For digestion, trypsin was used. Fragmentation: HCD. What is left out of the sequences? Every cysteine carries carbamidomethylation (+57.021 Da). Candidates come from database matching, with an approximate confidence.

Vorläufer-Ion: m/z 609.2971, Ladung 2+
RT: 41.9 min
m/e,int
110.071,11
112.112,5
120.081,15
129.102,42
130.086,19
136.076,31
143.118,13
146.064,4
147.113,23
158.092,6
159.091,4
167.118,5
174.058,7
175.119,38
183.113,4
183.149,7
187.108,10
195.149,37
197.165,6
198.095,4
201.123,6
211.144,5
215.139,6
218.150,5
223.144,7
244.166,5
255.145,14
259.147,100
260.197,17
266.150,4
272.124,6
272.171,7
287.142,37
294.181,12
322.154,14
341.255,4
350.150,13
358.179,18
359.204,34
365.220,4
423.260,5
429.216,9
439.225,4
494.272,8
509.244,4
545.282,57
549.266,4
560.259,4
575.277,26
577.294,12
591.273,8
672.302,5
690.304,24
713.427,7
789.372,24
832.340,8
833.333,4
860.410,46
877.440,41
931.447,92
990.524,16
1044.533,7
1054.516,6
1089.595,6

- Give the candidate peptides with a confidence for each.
  (+42.01)-MIAAVDTDSPR
Certainty: firm
Alternative assignments: nothing close

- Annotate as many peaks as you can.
  259.147: a2 | 931.447: y9 | 860.410: y8 | 175.119: y1 | 287.142: b2 | 359.204: y3 | 575.277: y5 | 690.304: y6 | 789.372: y7 | 358.179: b3 | 255.145: y2-NH3 | 429.216: b4 | 272.171: y2 | 174.058: b1 | 1044.533: y10 | 158.092: y1-NH3 | 146.064: a1